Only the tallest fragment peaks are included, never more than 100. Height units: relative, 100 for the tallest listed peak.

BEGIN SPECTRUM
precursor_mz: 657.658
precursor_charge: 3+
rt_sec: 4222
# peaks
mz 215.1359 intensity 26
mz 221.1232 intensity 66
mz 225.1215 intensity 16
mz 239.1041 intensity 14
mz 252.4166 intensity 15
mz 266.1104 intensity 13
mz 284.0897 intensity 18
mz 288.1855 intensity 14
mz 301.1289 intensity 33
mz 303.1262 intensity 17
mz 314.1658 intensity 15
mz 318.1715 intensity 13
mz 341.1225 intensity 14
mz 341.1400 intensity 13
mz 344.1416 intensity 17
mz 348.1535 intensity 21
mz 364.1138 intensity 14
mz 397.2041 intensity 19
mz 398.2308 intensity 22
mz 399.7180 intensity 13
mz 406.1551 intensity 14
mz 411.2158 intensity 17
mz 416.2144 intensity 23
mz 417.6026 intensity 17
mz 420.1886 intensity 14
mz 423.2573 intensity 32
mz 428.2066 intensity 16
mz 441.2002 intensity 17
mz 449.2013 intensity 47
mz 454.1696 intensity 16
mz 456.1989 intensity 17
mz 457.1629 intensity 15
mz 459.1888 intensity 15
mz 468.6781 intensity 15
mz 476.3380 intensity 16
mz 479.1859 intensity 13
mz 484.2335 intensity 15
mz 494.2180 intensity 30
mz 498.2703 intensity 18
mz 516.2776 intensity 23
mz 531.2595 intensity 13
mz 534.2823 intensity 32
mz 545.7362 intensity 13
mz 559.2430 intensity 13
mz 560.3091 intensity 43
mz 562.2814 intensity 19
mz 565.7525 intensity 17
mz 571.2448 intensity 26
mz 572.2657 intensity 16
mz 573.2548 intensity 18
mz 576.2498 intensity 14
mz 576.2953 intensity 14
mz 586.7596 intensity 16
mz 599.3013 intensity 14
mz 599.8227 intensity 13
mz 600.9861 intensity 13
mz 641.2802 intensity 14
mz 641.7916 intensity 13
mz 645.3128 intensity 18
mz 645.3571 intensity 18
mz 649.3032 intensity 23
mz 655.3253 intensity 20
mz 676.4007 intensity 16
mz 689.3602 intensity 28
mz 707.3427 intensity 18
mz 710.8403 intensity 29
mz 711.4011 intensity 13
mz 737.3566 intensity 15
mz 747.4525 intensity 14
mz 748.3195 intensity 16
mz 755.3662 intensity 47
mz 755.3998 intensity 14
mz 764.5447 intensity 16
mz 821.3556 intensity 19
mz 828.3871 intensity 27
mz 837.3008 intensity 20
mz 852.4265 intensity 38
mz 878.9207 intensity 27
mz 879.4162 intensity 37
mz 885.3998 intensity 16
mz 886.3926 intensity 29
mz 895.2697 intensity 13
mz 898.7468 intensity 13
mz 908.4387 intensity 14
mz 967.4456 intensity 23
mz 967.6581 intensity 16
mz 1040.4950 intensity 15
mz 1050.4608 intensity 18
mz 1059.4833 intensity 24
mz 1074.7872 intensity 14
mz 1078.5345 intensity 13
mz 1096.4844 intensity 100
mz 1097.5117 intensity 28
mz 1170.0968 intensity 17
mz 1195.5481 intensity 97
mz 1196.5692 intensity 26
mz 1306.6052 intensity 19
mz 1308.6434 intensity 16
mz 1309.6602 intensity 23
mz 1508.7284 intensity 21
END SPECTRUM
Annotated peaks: y3 = 423.26; y4 = 560.31; y5 = 689.36; y6 = 852.43; y7 = 967.45; y7 2+ = 484.23; y8 = 1096.48; y9 = 1195.55; y10 = 1308.64; y12 = 1508.73; y13 2+ = 828.39; y14 2+ = 878.92; b2 = 215.14; b5 = 534.28; y11-NH3 2+ = 710.84; b5-H2O = 516.28; b6-H2O = 645.31; a3 = 288.19; internal VED = 344.14; internal FAE = 348.15; internal TFAE = 449.20; y14 2+ iso1 = 879.42
Best candidate: TLTFAELVEDYEHYIK, near certain, 99%
PTMs: none
Formula: C92H135N19O29
Theoretical neutral mass: 1969.9673 Da
Intensity explained: 34%
Bonds covered: 12 of 15
Source protein: Probable ATP-dependent RNA helicase DDX20 (DDX20, Q9UHI6)
Location: 588-603
Organism: Homo sapiens
Order taken from the database: T1-L2, Y14-K16

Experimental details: The origin of the sample is Homo sapiens. The study asks which C-terminal tail residues of glucagon-family class B1 GPCRs (GCGR, GIPR, GLP-1R) become phosphorylated after agonist stimulation. In this bottom-up dataset, HEK293-derived cells transiently expressing FLAG-tagged GCGR or GIPR were stimulated for 10 min with 1 µM native peptide agonist or DMSO vehicle. In a further GCGR experiment, cells were treated with a biotinylated agonist or antagonist and the receptor was enriched on streptavidin. Receptors were immunoprecipitated or enriched and digested with trypsin for phosphopeptide quantification. The sample: strain: FreeStyle 293-F; material: cells; treatment: vehicle (DMSO); time: 10 min. Protease used: trypsin.